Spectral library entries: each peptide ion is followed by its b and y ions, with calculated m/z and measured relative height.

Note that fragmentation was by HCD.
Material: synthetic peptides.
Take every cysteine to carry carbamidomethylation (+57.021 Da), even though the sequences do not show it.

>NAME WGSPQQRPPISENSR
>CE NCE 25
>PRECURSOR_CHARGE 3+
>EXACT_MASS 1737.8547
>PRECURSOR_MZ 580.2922
#Product m/z  intensity  Ion
244.108  13  b2
331.140  21  b3
376.194  1  y3
420.709  2  b7^2
428.193  1  b4
450.233  4  y8^2
469.236  1  b8^2
505.237  1  y4
517.762  1  b9^2
528.283  8  y9^2
556.251  1  b5
592.269  4  y5
592.313  13  y10^2
656.342  8  y11^2
684.310  1  b6
704.868  100  y12^2
739.363  1  b13^2
748.384  35  y13^2
776.895  70  y14^2
802.405  2  y7
840.411  1  b7
899.458  3  y8
END

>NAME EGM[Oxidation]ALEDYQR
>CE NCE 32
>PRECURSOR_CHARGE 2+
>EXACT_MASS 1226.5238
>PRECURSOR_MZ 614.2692
#Product m/z  intensity  Ion
175.119  13  y1
187.071  4  b2
303.178  8  y2
334.107  16  b3
405.144  6  b4
412.201  1  y6^2
466.241  35  y3
521.237  1  y8^2
581.268  39  y4
647.271  1  b6
710.310  100  y5
823.394  52  y6
894.432  50  y7
1041.467  1  y8
1098.488  1  y9
END

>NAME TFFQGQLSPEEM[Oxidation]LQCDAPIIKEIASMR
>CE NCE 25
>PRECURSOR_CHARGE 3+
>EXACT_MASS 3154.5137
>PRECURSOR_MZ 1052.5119
#Product m/z  intensity  Ion
175.119  10  y1
249.123  28  b2
396.192  10  b3
464.229  3  y4
524.250  12  b4
579.339  5  y10^2
581.272  6  b5
614.858  8  y11^2
706.355  8  y6
709.330  14  b6
816.416  7  y14^2
822.414  21  b7
834.450  4  y7
909.446  15  b8
946.476  7  y16^2
1010.997  4  y17^2
1124.045  100  y19^2
1135.542  9  b10
1157.671  6  y10
1167.561  97  y20^2
1224.103  42  y21^2
1225.590  11  b21^2
1228.708  9  y11
1264.584  4  b11
1288.132  10  y22^2
1316.643  45  y23^2
1380.672  9  y24^2
1454.206  9  y25^2
END

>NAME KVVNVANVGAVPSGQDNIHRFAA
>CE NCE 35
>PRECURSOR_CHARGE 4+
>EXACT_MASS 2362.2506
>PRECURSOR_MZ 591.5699
#Product m/z  intensity  Ion
161.092  3  y2
228.171  2  b2
270.679  1  b5^2
301.164  2  y5^2
306.197  5  b6^2
308.160  2  y3
315.163  1  y8^3
327.239  3  b3
357.706  1  y6^2
363.219  7  b7^2
412.753  8  b8^2
414.727  1  y7^2
438.218  24  y12^3
441.264  12  b9^2
464.262  18  y4
471.241  2  y13^3
472.241  2  y8^2
476.782  2  b10^2
536.270  2  y9^2
540.350  16  b5
564.781  13  y10^2
601.320  21  y5
608.297  20  y11^2
611.388  9  b6
656.823  100  y12^2
706.357  6  y13^2
714.405  4  y6
725.430  23  b7
770.387  5  y15^2
828.448  9  y7
881.520  9  b9
943.474  5  y8
952.557  17  b10
1051.626  1  b11
1071.533  2  y9
1128.554  4  y10
1215.587  4  y11
1312.639  2  y12
END

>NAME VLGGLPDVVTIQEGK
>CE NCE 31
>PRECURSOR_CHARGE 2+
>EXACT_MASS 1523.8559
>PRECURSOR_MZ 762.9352
#Product m/z  intensity  Ion
147.113  1  y1
204.134  4  y2
213.160  15  b2
270.181  3  b3
327.203  36  b4
333.177  4  y3
440.287  7  b5
461.235  13  y4
543.295  16  y10^2
574.320  10  y5
599.838  1  y11^2
652.366  1  b7
675.367  22  y6
751.435  1  b8
774.436  14  y7
850.503  1  b9
873.504  8  y8
988.531  6  y9
1085.584  100  y10
1198.668  2  y11
1255.689  2  y12
1312.711  18  y13
1425.795  1  y14
END

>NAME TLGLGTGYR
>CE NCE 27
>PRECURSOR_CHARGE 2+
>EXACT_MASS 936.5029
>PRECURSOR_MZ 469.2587
#Product m/z  intensity  Ion
175.119  1  y1
215.139  23  b2
272.160  15  b3
333.682  1  y6^2
338.182  1  y2
362.193  1  y7^2
385.245  1  b4
395.204  3  y3
418.735  2  y8^2
442.266  1  b5
496.251  4  y4
553.273  31  y5
666.357  8  y6
723.378  100  y7
836.462  2  y8
END

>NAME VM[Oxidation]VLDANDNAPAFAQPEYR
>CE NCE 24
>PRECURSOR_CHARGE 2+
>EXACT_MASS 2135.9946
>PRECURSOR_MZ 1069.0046
#Product m/z  intensity  Ion
175.119  12  y1
247.111  15  b2
338.182  6  y2
346.180  23  b3
459.264  12  b4
564.278  91  y4
574.291  7  b5
645.328  7  b6
692.336  31  y5
763.373  26  y6
874.398  6  b8
910.442  14  y7
945.953  8  y17^2
988.440  10  b9
1059.478  60  b10
1078.532  100  y9
1149.569  21  y10
1227.567  6  b12
1263.612  8  y11
1374.636  6  b13
1378.639  16  y12
1445.673  7  b14
1492.682  20  y13
1563.719  14  y14
1573.732  11  b15
1678.746  23  y15
1791.830  11  y16
END

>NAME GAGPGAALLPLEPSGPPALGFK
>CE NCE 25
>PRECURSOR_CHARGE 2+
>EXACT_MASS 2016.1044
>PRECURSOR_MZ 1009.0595
#Product m/z  intensity  Ion
147.113  1  y1
283.140  2  b4
294.181  2  y2
340.162  3  b5
351.203  6  y3
411.199  13  b6
464.287  2  y4
482.236  15  b7
535.324  1  y5
550.293  4  y11^2
595.320  34  b8
632.377  1  y6
655.361  2  y13^2
708.404  81  b9
711.903  1  y14^2
729.429  5  y7
786.451  3  y8
805.457  2  b10
873.483  1  y9
916.519  5  y19^2
918.541  3  b11
945.030  6  y20^2
970.536  32  y10
1047.583  10  b12
1099.578  5  y11
1212.662  2  y12
1231.668  1  b14
1288.690  1  b15
1309.715  100  y13
1422.799  16  y14
1535.883  7  y15
1553.832  1  b18
1606.920  5  y16
1666.916  1  b19
1677.957  1  y17
1723.938  1  b20
1734.979  1  y18
END

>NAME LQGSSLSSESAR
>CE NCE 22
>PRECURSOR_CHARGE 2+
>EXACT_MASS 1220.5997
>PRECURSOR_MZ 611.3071
#Product m/z  intensity  Ion
175.119  2  y1
242.150  75  b2
246.156  1  y2
299.171  8  b3
333.188  4  y3
386.203  7  b4
462.225  3  y9^2
462.231  3  y4
473.235  3  b5
490.736  1  y10^2
549.263  9  y5
554.765  26  y11^2
586.320  6  b6
636.295  28  y6
673.352  2  b7
749.379  10  y7
760.384  1  b8
836.411  13  y8
889.426  1  b9
923.443  8  y9
976.458  1  b10
980.464  100  y10
1047.495  1  b11
1108.523  1  y11
END

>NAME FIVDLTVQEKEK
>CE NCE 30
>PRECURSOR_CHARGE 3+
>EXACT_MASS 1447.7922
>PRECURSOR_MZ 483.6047
#Product m/z  intensity  Ion
147.113  10  y1
261.160  32  b2
276.155  6  y2
380.714  4  y6^2
404.250  14  y3
431.237  12  y7^2
475.255  4  b4
487.779  37  y8^2
533.293  14  y4
545.293  46  y9^2
588.339  1  b5
594.827  100  y10^2
651.369  10  y11^2
661.352  34  y5
760.420  43  y6
861.468  53  y7
974.552  22  y8
1089.579  21  y9
END

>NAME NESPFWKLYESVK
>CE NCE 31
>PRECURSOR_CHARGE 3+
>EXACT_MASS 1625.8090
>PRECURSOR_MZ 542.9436
#Product m/z  intensity  Ion
147.113  48  y1
244.093  42  b2
246.181  11  y2
331.125  5  b3
333.213  18  y3
433.753  13  y7^2
462.256  19  y4
526.792  36  y8^2
600.327  23  y9^2
625.319  38  y5
648.853  100  y10^2
692.369  71  y11^2
738.403  32  y6
756.890  13  y12^2
866.498  18  y7
1052.578  27  y8
1199.646  6  y9
END

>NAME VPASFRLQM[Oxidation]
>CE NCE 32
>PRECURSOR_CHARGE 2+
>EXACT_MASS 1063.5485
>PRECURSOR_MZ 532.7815
#Product m/z  intensity  Ion
166.053  20  y1
197.128  13  b2
268.166  4  b3
294.112  2  y2
355.198  1  b4
407.196  2  y3
483.247  100  y8^2
563.297  4  y4
710.365  11  y5
797.397  58  y6
868.435  66  y7
899.510  4  b8
965.487  18  y8
END